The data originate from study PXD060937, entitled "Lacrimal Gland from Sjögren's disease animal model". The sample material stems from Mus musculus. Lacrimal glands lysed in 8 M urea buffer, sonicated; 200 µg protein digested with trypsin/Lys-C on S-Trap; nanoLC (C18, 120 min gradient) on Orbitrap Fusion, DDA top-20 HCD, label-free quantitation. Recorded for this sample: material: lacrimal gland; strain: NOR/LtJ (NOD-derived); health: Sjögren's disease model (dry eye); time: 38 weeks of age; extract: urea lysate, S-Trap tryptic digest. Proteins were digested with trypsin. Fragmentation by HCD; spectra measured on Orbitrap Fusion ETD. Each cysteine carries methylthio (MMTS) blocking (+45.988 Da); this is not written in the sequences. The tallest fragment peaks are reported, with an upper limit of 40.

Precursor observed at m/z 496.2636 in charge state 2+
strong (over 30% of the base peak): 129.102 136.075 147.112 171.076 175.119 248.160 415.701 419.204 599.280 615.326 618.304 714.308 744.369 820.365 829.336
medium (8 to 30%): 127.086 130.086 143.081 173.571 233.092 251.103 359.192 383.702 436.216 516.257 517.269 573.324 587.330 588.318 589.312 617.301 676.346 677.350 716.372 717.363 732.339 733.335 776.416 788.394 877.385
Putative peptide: RFDPVETK
Confidence in the match: near certain, 99%
Modified residues: none
Formula: C44H70N12O14
Calculated monoisotopic mass: 990.5134 Da
Precursor mass error: -0.8 ppm
Matched intensity: 36%
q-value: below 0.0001
Neutral mass: 990.513 Da
Order not shown by the fragments: R1-D3
Labelled peaks: 129.102 -> y1-H2O; 130.086 -> y1-NH3; 147.112 -> y1; 248.160 -> y2; 359.192 -> y3-H2O; 419.204 -> b3; 516.257 -> b4; 573.324 -> y5; 587.330 -> a5; 615.326 -> b5; 716.372 -> a6; 744.369 -> b6